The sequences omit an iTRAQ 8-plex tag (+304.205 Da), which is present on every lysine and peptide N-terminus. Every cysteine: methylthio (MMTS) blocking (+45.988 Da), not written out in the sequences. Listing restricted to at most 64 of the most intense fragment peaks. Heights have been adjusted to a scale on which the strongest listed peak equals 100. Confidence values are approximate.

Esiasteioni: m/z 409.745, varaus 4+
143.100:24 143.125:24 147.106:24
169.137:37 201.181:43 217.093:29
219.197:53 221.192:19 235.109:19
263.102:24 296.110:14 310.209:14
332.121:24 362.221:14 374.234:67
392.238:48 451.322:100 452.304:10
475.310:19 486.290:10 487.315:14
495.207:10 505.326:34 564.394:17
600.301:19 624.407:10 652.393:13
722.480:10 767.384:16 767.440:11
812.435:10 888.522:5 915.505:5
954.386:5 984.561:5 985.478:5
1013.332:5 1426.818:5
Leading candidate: SIFDFSALK, confident, 99%
Modifications: only the fixed ones
Formula: C63[13C]14H122N16[15N]2O20
Calculated monoisotopic mass: 1634.9493 Da
Explained intensity: 31%
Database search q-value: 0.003
Source protein: Phosphoglucomutase-1 (PGM1, P36871)
Position in protein: 201-209
Explained peaks: 451.32 (y1), 392.24 (b1), 505.33 (b2), 564.39 (y2), 487.32 (b2-H2O), 652.39 (b3), 624.41 (a3), 722.48 (y4), 984.56 (y6)

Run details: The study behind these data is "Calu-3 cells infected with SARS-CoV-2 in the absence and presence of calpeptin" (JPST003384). The material is from Homo sapiens. Sample conditions: strain: Calu-3; material: cells. Protease used: trypsin. The instrument used was TripleTOF 5600.